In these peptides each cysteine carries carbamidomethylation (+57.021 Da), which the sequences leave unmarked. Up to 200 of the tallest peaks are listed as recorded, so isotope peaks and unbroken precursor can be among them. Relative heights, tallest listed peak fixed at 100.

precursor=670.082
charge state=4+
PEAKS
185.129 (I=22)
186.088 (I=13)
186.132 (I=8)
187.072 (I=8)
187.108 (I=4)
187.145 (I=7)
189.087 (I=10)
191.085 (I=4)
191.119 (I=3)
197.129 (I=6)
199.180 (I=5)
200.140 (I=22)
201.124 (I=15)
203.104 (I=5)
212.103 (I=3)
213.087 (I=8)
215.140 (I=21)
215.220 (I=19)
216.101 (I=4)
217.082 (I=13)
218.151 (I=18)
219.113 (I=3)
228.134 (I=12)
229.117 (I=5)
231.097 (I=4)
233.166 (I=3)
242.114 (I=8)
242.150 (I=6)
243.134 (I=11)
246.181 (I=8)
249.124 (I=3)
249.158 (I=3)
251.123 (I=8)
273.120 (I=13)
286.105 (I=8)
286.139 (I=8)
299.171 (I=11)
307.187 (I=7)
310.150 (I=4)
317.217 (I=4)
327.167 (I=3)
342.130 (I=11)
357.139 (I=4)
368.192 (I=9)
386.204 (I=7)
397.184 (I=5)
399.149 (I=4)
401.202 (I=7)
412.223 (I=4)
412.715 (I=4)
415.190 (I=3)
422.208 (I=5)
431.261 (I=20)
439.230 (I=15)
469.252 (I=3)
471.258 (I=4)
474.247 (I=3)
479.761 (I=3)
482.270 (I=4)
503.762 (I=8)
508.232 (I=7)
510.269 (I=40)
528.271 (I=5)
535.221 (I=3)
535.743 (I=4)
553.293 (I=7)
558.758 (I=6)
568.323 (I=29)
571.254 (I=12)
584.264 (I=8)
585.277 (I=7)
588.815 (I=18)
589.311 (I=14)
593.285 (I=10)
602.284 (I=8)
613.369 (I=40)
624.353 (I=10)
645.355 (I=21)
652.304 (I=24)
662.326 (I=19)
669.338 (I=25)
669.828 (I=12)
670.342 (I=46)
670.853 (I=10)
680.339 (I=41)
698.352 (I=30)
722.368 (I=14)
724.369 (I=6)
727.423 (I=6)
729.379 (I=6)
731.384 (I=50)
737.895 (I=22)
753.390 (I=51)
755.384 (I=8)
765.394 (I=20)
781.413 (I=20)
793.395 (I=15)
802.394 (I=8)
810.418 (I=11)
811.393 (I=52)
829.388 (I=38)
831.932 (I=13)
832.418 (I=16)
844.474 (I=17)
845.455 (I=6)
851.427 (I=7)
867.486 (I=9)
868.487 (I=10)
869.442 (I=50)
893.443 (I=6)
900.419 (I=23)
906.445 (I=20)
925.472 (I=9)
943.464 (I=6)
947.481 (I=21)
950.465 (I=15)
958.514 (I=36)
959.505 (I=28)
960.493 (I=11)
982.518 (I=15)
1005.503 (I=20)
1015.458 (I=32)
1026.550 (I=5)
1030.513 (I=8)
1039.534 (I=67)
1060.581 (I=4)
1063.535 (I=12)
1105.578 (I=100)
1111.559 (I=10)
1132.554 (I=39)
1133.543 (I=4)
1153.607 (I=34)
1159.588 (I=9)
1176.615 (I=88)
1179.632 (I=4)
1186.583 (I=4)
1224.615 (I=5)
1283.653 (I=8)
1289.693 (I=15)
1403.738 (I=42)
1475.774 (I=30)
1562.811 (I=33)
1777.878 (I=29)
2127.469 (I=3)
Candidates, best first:
#1 LSTHATSMADTSANLAFNLYHNVAK | very high, 99%
Modified residues: none; Chemical formula: C116H181N33O38S; Calculated monoisotopic mass: 2676.2966 Da; Bonds covered: 20 of 24; Protein match: Serpin H1b isoform X1 (serpinh1b, A0AC58HA26); Location: 23-47; Measured neutral mass: 2676.299 Da
Assigned peaks: 1105.578 = y9, 1176.615 = y10, 811.393 = b8-H2O, 731.384 = y6, 1403.738 = y12, 680.339 = b7-H2O, 510.269 = b5, 829.388 = b8, 958.514 = y8, 1015.458 = b10, 698.352 = b7, 1777.878 = y16, 568.323 = y5, 900.419 = b9, 737.895 = y13++, 200.140 = y2-H2O, 185.129 = int. LA, 645.355 = y11++, 431.261 = y4, 781.413 = y14++, 588.815 = y10++, 218.151 = y2, 844.474 = y7, 1289.693 = y11, 439.230 = b4, 201.124 = b2, 589.311 = y10++ 13C, 273.120 = int. SAN, 217.082 = int. DT, 831.932 = y15++, 186.088 = int. AN, 228.134 = int. NL, 299.171 = int. ANL, 189.087 = int. ST, 1159.588 = y10-NH3, 187.072 = int. AD, 186.132 = int. LA 13C, 508.232 = b10++, 386.204 = int. SANL, 553.293 = y9++, 558.758 = b11++, 729.379 = y13-NH3++, 397.184 = int. STHA, 310.150 = int. THA, 482.270 = a5, 317.217 = y3, 415.190 = b8++, 479.761 = y8++, 191.119 = int. AF-CO, 219.113 = int. AF

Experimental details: Organism of origin: Danio rerio. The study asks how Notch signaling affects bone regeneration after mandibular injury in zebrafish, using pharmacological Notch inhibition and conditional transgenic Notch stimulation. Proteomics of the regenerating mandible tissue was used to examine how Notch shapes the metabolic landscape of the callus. Proteolysis: trypsin. The instrument was Q Exactive HF. Multiply charged fragments may be listed at their singly charged m/z, since the data were charge-deconvoluted.